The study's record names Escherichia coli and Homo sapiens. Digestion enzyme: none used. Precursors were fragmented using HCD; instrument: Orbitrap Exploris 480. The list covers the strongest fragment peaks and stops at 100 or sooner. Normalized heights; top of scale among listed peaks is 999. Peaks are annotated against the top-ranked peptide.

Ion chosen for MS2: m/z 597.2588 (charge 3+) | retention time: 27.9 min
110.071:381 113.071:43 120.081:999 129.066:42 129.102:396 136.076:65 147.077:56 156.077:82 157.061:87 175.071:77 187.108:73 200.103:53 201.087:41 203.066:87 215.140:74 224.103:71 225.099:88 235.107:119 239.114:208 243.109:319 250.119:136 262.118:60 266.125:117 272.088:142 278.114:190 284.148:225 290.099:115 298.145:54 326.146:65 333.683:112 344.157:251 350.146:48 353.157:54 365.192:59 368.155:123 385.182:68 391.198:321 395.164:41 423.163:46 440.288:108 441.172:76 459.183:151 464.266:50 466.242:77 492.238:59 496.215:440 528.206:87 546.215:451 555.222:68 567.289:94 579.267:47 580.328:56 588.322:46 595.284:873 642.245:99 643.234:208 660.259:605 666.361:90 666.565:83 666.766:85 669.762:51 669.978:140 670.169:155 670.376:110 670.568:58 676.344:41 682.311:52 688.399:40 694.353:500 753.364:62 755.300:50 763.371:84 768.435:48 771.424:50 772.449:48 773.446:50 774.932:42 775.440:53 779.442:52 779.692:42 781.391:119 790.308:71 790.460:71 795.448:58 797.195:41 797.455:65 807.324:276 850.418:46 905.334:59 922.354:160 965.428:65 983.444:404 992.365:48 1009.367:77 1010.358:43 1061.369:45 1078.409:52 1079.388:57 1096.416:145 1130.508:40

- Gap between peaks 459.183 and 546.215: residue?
  A gap of 87.032 fits serine (S), residue mass 87.032.

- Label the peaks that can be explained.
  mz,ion
243.109,y2 +HS
344.157,y3 +T
459.183,y4 +D
546.215,y5 +S
660.259,y6 +N
807.324,y7 +F
922.354,y8 +D
1096.416,y10 +SS
368.155,b3 +TEH
496.215,b4 +Q
595.284,b5 +V
298.145,b5^2
694.353,b6 +V
781.391,b7 +S
391.198,b7^2
983.444,b9 +SD
1130.508,b10 +F
225.099,y2-18
326.146,y3-18
441.172,y4-18
528.206,y5-18
642.245,y6-18
643.234,y6-17
790.308,y7-17
395.164,y7-18^2
905.334,y8-17
992.365,y9-17
1078.409,y10-18
1079.388,y10-17
350.146,b3-18
676.344,b6-18
763.371,b7-18
965.428,b9-18
567.289,a5
666.361,a6
147.077,int SS-28
157.061,int SS-18
175.071,int SS
187.108,int VS
203.066,int SD
239.114,int TH
262.118,int FN
266.125,int HQ
272.088,int SSD-18
290.099,int SSD
365.192,int HQV
110.071,Imm-H
120.081,Imm-F

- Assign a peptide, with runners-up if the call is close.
  TEHQVVSSDFNSDTHS
Match confidence: 99%
Could also be: none

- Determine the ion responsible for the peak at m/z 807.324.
  The annotation at m/z 807.324 is y7, which stands for the last 7 residues (FNSDTHS), charge 1+.

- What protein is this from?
  Glyceraldehyde-3-phosphate dehydrogenase (GAPDH, P04406, Homo sapiens), residues 277 to 292.

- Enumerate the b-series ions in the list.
  b3, b4, b5, b6, b7, b9 and b10.

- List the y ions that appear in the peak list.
  y2, y3, y4, y5, y6, y7, y8 and y10.